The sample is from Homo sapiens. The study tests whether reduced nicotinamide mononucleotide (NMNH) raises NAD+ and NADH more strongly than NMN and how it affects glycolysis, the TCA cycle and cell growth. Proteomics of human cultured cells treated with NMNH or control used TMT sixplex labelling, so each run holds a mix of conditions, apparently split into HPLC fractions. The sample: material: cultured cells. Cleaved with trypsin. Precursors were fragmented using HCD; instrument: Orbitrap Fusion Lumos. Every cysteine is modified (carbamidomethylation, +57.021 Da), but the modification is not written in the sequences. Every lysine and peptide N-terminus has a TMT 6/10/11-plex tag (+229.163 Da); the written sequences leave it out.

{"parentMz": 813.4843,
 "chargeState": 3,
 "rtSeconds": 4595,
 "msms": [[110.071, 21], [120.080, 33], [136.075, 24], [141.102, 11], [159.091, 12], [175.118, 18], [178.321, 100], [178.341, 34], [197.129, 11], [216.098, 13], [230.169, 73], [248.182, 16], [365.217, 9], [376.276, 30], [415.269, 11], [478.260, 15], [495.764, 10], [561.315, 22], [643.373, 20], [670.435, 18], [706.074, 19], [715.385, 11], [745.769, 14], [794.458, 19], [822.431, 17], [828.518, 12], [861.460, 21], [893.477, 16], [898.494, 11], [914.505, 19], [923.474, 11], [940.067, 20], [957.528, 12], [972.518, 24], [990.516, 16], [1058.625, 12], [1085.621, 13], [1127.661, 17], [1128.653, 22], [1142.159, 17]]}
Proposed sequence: TTEPGVTGLLLAVEGPAAKR (prob. 90%)
PTMs: only the fixed ones
Formula: C103[13C]8H190N26[15N]2O32
Monoisotopic mass: 2437.4310 Da
Matched intensity: 23%
Source protein: Protein RRP5 homolog (PDCD11, Q14690)
Position in protein: 982-1001
Species: Homo sapiens
Residues the ladder does not order: T1-E3, P4-G5, V6-G8, A12-E14, G15-K19
Identified fragments: y1 (175.118) | intact tag (230.169) | b3 (561.315) | b5 (715.385) | y6 (828.518) | b8 (972.518) | b9 (1085.621) | y9 (1127.661)